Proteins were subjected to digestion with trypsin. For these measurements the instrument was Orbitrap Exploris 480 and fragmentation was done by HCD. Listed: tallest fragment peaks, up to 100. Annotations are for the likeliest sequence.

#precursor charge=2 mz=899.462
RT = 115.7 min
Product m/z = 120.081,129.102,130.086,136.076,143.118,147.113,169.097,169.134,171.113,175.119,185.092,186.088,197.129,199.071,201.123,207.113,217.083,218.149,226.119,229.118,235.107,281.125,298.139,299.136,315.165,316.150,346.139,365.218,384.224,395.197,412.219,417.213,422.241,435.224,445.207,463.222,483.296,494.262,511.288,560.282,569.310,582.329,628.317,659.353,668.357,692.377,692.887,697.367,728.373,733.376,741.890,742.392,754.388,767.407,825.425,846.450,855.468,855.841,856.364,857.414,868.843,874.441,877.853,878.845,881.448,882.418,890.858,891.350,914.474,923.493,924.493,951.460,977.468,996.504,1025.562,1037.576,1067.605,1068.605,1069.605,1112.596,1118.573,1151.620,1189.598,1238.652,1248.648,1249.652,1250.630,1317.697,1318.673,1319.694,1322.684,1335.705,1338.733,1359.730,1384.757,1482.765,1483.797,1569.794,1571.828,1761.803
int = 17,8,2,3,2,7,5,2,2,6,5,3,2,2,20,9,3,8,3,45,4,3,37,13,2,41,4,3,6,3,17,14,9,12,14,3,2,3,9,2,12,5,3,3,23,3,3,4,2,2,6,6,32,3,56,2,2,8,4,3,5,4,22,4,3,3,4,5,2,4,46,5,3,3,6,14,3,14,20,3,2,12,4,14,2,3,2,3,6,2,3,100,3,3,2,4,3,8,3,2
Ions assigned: 147.113 y1, 218.149 y2, 365.218 y3, 422.241 y4, 569.310 y5, 697.367 y6, 754.388 y7, 825.425 y8, 924.493 y9, 1037.576 y10, 1151.620 y11, 1238.652 y12, 1335.705 y13, 668.357 y13²⁺, 1482.765 y14, 741.890 y14²⁺, 1569.794 y15, 229.118 b2, 316.150 b3, 463.222 b4, 129.102 y1-H2O, 130.086 y1-NH3, 1317.697 y13-H2O, 1318.673 y13-NH3, 659.353 y13-H2O²⁺, 733.376 y14-NH3²⁺, 298.139 b3-H2O, 445.207 b4-H2O, 201.123 a2, 435.224 a4, 143.118 internal VA-CO, 171.113 internal VA, 185.092 internal PS, 186.088 internal GQ, 199.071 internal ES-H2O, 207.113 internal SF-CO, 217.083 internal ES, 235.107 internal SF, 281.125 internal PSN-H2O, 299.136 internal PSN, 315.165 internal SNL, 412.219 internal PSNL, 511.288 internal PSNLV, 120.081 Imm-F, 742.392 y14²⁺ iso1
Possible peptides:
* VESFPSNLVAGQFGFAK, very high
Calculated monoisotopic mass: 1796.9097 Da
Backbone bonds with an ion: 15 of 16
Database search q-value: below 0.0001
Precursor neutral mass: 1796.909 Da